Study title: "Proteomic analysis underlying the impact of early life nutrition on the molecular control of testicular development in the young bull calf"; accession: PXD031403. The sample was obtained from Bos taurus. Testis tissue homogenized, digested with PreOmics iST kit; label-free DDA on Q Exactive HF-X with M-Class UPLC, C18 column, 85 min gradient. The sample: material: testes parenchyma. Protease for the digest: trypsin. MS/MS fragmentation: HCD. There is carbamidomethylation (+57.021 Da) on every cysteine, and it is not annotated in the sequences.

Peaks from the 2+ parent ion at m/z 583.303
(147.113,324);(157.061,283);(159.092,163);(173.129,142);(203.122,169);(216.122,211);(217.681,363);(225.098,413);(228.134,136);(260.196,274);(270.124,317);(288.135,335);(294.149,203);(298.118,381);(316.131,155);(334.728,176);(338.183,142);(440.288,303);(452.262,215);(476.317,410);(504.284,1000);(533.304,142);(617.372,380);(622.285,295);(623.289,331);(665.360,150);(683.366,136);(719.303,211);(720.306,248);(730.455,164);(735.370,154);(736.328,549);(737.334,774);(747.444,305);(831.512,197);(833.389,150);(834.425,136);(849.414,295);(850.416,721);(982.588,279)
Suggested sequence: SSCTIIPLM[Oxidation]K (confident, 99%)
PTMs: oxidation on M9
Share of listed intensity explained: 24%
Cleavages seen: 6 of 9
Species: Bos taurus
Neutral mass: 1164.591 Da
Stretches of unproven order: S1-C3, P7-L8
Annotation: 147.113 y1 | 157.061 b2-18 | 294.149 y2 | 440.288 y4-64 | 504.284 y4 | 617.372 y5 | 730.455 y6 | 831.512 y7